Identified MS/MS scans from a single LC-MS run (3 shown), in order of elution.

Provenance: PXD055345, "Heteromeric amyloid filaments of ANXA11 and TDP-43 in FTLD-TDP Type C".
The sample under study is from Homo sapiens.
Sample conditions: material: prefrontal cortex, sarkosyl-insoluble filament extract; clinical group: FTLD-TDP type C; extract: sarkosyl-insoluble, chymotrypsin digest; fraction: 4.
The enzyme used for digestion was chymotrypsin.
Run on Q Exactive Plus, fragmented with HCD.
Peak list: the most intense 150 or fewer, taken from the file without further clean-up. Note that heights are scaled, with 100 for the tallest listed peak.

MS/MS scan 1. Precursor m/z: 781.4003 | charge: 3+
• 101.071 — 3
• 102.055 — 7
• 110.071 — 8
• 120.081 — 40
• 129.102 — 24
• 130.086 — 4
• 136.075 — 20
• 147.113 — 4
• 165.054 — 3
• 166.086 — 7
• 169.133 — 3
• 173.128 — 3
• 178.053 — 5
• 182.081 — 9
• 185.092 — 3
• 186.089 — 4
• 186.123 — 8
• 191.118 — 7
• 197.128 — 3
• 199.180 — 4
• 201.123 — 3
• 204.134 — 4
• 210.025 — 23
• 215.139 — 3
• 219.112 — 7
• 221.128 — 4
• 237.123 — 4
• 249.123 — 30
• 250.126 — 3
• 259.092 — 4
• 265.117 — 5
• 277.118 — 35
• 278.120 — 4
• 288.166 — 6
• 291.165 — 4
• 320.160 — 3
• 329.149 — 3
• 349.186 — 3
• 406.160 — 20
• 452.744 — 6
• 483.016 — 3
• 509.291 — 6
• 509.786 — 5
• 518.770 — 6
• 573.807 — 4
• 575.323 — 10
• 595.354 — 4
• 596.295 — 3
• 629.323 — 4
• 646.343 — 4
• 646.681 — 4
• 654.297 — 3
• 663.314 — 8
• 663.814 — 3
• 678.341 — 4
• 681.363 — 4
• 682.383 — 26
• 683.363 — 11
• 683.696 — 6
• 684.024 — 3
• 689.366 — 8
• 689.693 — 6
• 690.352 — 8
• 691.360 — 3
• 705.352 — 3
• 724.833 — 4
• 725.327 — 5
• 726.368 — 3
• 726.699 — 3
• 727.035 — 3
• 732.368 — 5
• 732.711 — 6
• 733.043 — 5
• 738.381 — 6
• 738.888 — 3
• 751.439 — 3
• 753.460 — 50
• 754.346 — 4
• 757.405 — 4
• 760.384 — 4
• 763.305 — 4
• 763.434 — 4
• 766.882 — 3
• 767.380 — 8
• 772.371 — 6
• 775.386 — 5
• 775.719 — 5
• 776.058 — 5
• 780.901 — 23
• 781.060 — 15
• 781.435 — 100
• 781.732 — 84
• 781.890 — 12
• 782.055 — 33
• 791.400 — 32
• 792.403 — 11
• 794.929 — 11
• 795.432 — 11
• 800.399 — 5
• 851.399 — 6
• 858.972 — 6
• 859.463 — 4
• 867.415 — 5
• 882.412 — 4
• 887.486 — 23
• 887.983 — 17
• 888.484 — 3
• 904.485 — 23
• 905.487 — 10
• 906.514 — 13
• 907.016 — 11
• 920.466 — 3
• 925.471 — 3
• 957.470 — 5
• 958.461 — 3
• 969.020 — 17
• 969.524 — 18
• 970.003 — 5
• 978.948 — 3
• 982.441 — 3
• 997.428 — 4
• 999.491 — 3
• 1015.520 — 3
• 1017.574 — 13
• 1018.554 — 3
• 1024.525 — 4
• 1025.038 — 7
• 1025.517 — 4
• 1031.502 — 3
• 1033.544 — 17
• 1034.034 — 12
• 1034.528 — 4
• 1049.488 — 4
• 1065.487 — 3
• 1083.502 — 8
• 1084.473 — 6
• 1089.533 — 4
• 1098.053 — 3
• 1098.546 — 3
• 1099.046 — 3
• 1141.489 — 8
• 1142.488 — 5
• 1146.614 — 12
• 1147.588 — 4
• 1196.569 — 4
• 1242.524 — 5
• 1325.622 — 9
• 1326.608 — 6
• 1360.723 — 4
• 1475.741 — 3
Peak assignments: 147.113 (y1), 204.134 (y2), 291.165 (y3), 575.323 (y5), 288.166 (y5(2+)), 690.352 (y6), 791.400 (y7), 904.485 (y8), 452.744 (y8(2+)), 1017.574 (y9), 509.291 (y9(2+)), 1146.614 (y10), 573.807 (y10(2+)), 1360.723 (y12), 738.381 (y13(2+)), 794.929 (y14(2+)), 858.972 (y15(2+)), 887.486 (y16(2+)), 969.020 (y17(2+)), 1033.544 (y18(2+)), 689.366 (y18(3+)), 1098.053 (y19(2+)), 277.118 (b2), 406.160 (b3), 754.346 (b6), 867.415 (b7), 982.441 (b8), 1083.502 (b9), 1196.569 (b10), 1325.622 (b11), 663.314 (b11(2+)), 129.102 (y1-H2O), 130.086 (y1-NH3), 186.123 (y2-H2O), 1024.525 (y18-H2O(2+)), 1025.038 (y18-NH3(2+)), 1065.487 (b9-H2O), 1089.533 (b19-H2O(2+)), 249.123 (a2), 775.386 (precursor-H2O(3+)), 197.128 (int. TI-H2O), 215.139 (int. TI), 259.092 (int. EE), 349.186 (int. YGK), 101.071 (Imm-Q), 102.055 (Imm-E), 120.081 (Imm-F), 136.075 (Imm-Y), 250.126 (a2 isotope), 278.120 (b2 isotope), 663.814 (b11(2+) isotope), 691.360 (y6 isotope), 738.888 (y13(2+) isotope), 775.719 (precursor-H2O(3+) isotope), 776.058 (precursor-H2O(3+) 2nd isotope), 792.403 (y7 isotope), 795.432 (y14(2+) isotope), 887.983 (y16(2+) isotope), 888.484 (y16(2+) 2nd isotope), 905.487 (y8 isotope), 969.524 (y17(2+) isotope), 1098.546 (y19(2+) isotope), 1099.046 (y19(2+) 2nd isotope)
Suggested sequence: FEEYGKIDTIEIITDRQSGK (prob. 99%)
Monoisotopic mass: 2341.1802 Da; Intensity explained: 45%; Bonds covered: 18 of 19

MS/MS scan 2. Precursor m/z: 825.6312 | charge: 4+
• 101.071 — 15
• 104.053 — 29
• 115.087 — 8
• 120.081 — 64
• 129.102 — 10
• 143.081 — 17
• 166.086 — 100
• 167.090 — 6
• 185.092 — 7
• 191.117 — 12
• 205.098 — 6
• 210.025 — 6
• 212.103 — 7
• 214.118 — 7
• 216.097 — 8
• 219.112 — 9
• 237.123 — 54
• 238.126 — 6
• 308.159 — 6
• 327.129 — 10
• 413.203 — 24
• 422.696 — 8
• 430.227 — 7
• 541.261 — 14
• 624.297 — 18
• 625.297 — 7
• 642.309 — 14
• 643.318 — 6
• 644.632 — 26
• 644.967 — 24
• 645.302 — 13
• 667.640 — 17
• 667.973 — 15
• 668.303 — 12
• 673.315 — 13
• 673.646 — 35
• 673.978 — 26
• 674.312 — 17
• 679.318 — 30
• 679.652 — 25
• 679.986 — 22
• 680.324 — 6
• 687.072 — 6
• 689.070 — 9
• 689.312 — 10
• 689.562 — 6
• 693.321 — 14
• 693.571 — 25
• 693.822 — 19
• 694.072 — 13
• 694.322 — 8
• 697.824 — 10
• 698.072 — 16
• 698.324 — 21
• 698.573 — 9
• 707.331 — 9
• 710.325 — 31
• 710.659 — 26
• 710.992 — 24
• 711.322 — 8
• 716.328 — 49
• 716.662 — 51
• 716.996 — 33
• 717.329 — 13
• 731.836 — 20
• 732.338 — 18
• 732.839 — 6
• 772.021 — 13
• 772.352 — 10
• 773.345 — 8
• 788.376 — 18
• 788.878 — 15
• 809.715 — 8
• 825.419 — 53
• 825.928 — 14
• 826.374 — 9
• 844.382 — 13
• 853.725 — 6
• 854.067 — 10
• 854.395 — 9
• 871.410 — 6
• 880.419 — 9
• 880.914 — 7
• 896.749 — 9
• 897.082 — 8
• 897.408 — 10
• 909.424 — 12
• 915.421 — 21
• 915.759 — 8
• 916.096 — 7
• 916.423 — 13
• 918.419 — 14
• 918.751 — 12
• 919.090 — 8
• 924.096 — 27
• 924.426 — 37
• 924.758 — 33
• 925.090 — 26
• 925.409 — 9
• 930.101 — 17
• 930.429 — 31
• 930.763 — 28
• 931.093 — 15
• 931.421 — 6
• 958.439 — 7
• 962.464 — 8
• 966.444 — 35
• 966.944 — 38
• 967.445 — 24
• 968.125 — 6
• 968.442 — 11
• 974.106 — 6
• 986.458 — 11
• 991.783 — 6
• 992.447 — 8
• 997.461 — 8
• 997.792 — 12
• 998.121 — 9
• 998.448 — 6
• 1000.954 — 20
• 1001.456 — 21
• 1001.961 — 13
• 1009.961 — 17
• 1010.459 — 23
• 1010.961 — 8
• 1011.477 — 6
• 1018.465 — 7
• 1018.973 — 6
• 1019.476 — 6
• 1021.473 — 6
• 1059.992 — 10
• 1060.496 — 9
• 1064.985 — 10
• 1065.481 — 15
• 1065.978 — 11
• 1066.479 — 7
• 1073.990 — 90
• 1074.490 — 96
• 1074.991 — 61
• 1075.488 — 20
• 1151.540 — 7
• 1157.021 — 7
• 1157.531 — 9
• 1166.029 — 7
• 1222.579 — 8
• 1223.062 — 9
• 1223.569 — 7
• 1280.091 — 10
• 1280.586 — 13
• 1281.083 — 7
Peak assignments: 166.086 (y1), 237.123 (y2), 308.159 (y3), 1151.540 (y11), 731.836 (b12(2+)), 788.376 (b13(2+)), 880.419 (b15(2+)), 966.444 (b17(2+)), 644.632 (b17(3+)), 1009.961 (b18(2+)), 673.646 (b18(3+)), 1073.990 (b19(2+)), 716.328 (b19(3+)), 1166.029 (b21(2+)), 1222.579 (b22(2+)), 1280.091 (b23(2+)), 853.725 (b23(3+)), 930.101 (b25(3+)), 997.461 (b27(3+)), 219.112 (y2-H2O), 698.324 (b6-NH3), 871.410 (b15-H2O(2+)), 1000.954 (b18-H2O(2+)), 1064.985 (b19-H2O(2+)), 1065.481 (b19-NH3(2+)), 1157.021 (b21-H2O(2+)), 115.087 (int. AA-CO), 143.081 (int. AA), 185.092 (int. PS), 214.118 (int. AAA), 216.097 (int. SQ), 413.203 (int. DLPS), 541.261 (int. PSLDQ), 642.309 (int. PSLDQT), 101.071 (Imm-Q), 104.053 (Imm-M), 120.081 (Imm-F), 167.090 (y1 isotope), 238.126 (y2 isotope), 643.318 (int. PSLDQT isotope), 644.967 (b17(3+) isotope), 645.302 (b17(3+) 2nd isotope), 673.978 (b18(3+) isotope), 674.312 (b18(3+) 2nd isotope), 716.662 (b19(3+) isotope), 716.996 (b19(3+) 2nd isotope), 717.329 (b19(3+) 3rd isotope), 732.338 (b12(2+) isotope), 732.839 (b12(2+) 2nd isotope), 788.878 (b13(2+) isotope), 854.067 (b23(3+) isotope), 854.395 (b23(3+) 2nd isotope), 880.914 (b15(2+) isotope), 930.429 (b25(3+) isotope), 930.763 (b25(3+) 2nd isotope), 931.093 (b25(3+) 3rd isotope), 966.944 (b17(2+) isotope), 967.445 (b17(2+) 2nd isotope), 997.792 (b27(3+) isotope), 998.121 (b27(3+) 2nd isotope), 998.448 (b27(3+) 3rd isotope), 1001.456 (b18-H2O(2+) isotope), 1001.961 (b18-H2O(2+) 2nd isotope), 1010.459 (b18(2+) isotope), 1010.961 (b18(2+) 2nd isotope), 1065.978 (b19-NH3(2+) isotope), 1066.479 (b19-NH3(2+) 2nd isotope), 1074.490 (b19(2+) isotope), 1074.991 (b19(2+) 2nd isotope), 1075.488 (b19(2+) 3rd isotope), 1157.531 (b21-H2O(2+) isotope), 1280.586 (b23(2+) isotope), 1281.083 (b23(2+) 2nd isotope)
Suggested sequence: NNDKSRDYTRPDLPSGDSQPSLDQTMAAAF with an M+2 precursor (prob. 90%)
Monoisotopic mass: 3296.5004 Da; Intensity explained: 61%; Bonds covered: 13 of 29

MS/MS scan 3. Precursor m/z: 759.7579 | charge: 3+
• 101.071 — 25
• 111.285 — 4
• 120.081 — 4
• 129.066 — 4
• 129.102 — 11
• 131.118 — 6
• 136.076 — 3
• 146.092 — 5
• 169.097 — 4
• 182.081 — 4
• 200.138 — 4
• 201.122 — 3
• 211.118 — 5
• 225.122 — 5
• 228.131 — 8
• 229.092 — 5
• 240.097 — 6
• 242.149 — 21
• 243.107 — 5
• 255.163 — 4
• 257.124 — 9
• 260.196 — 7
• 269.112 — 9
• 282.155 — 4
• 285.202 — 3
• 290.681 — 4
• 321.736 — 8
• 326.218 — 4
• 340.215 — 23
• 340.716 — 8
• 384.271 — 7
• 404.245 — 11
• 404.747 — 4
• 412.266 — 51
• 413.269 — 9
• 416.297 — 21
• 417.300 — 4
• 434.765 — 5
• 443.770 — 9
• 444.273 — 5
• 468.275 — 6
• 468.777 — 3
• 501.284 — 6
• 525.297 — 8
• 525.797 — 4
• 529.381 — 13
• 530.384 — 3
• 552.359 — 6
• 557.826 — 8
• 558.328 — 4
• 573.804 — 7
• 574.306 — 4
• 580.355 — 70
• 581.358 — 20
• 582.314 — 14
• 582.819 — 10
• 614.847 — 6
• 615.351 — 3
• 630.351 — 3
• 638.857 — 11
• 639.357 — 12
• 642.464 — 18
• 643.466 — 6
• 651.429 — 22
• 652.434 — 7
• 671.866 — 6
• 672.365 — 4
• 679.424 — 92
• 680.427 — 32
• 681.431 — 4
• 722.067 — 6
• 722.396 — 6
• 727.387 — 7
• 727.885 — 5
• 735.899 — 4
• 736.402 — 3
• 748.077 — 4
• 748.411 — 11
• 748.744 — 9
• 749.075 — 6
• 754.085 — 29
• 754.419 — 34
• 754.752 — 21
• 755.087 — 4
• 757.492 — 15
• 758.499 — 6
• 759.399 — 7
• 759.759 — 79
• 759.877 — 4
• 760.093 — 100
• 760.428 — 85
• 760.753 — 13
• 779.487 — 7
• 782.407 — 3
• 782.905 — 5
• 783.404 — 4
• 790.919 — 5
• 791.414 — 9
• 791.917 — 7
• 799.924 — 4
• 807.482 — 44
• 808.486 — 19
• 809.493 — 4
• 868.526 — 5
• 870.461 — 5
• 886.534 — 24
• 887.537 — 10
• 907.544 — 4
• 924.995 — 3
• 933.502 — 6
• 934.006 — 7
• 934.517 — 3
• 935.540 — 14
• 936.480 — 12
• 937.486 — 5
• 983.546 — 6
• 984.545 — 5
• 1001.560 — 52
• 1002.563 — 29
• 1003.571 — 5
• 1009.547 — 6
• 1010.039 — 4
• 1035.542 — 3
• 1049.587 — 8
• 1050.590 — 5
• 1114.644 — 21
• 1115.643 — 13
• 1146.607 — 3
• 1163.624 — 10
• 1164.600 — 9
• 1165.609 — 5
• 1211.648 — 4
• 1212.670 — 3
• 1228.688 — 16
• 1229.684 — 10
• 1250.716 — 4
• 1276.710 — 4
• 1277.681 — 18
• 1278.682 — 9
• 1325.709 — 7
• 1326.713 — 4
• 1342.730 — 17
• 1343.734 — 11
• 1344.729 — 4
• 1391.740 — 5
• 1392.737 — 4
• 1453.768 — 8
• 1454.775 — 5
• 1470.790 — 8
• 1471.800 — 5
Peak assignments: 260.196 (y2), 416.297 (y3), 529.381 (y4), 642.464 (y5), 321.736 (y5(2+)), 757.492 (y6), 886.534 (y7), 443.770 (y7(2+)), 1001.560 (y8), 501.284 (y8(2+)), 1114.644 (y9), 557.826 (y9(2+)), 1228.688 (y10), 614.847 (y10(2+)), 1342.730 (y11), 671.866 (y11(2+)), 1470.790 (y12), 735.899 (y12(2+)), 799.924 (y13(2+)), 933.502 (y16(2+)), 412.266 (b4), 255.163 (b5(2+)), 580.355 (b6), 290.681 (b6(2+)), 679.424 (b7), 340.215 (b7(2+)), 807.482 (b8), 404.245 (b8(2+)), 935.540 (b9), 468.275 (b9(2+)), 1049.587 (b10), 525.297 (b10(2+)), 1163.624 (b11), 582.314 (b11(2+)), 1276.710 (b12), 638.857 (b12(2+)), 1391.740 (b13), 1009.547 (b18(2+)), 200.138 (y3-NH3(2+)), 868.526 (y7-H2O), 434.765 (y7-H2O(2+)), 983.546 (y8-H2O), 1325.709 (y11-NH3), 1453.768 (y12-NH3), 727.387 (y12-NH3(2+)), 790.919 (y13-H2O(2+)), 791.414 (y13-NH3(2+)), 924.995 (y16-NH3(2+)), 211.118 (b2-NH3), 282.155 (b3-NH3), 1146.607 (b11-NH3), 573.804 (b11-NH3(2+)), 630.351 (b12-NH3(2+)), 384.271 (a4), 552.359 (a6), 651.429 (a7), 779.487 (a8), 907.544 (a9), 754.085 (precursor-NH3(3+)), 759.759 (precursor(3+)), 169.097 (int. PA), 229.092 (int. NN), 243.107 (int. QN), 257.124 (int. QQ), 285.202 (int. RK), 101.071 (Imm-Q), 340.716 (b7(2+) isotope), 404.747 (b8(2+) isotope), 413.269 (b4 isotope), 417.300 (y3 isotope), 444.273 (y7(2+) isotope), 468.777 (b9(2+) isotope), 525.797 (b10(2+) isotope), 530.384 (y4 isotope), 558.328 (y9(2+) isotope), 574.306 (b11-NH3(2+) isotope), 581.358 (b6 isotope), 582.819 (b11(2+) isotope), 615.351 (y10(2+) isotope), 639.357 (b12(2+) isotope), 643.466 (y5 isotope), 652.434 (a7 isotope), 672.365 (y11(2+) isotope), 680.427 (b7 isotope), 681.431 (b7 2nd isotope), 727.885 (y12-NH3(2+) isotope), 736.402 (y12(2+) isotope), 754.419 (precursor-NH3(3+) isotope), 754.752 (precursor-NH3(3+) 2nd isotope), 755.087 (precursor-NH3(3+) 3rd isotope), 758.499 (y6 isotope), 760.093 (precursor(3+) isotope), 760.428 (precursor(3+) 2nd isotope), 791.917 (y13-NH3(2+) isotope), 808.486 (b8 isotope), 809.493 (b8 2nd isotope), 887.537 (y7 isotope), 934.006 (y16(2+) isotope), 984.545 (y8-H2O isotope), 1002.563 (y8 isotope), 1003.571 (y8 2nd isotope), 1050.590 (b10 isotope), 1115.643 (y9 isotope), 1229.684 (y10 isotope), 1326.713 (y11-NH3 isotope), 1343.734 (y11 isotope), 1344.729 (y11 2nd isotope), 1392.737 (b13 isotope), 1454.775 (y12-NH3 isotope), 1471.800 (y12 isotope)
Suggested sequence: ARALPAVQQNNLDEDLIRKL (prob. 99%)
Monoisotopic mass: 2276.2601 Da; Intensity explained: 85%; Bonds covered: 15 of 19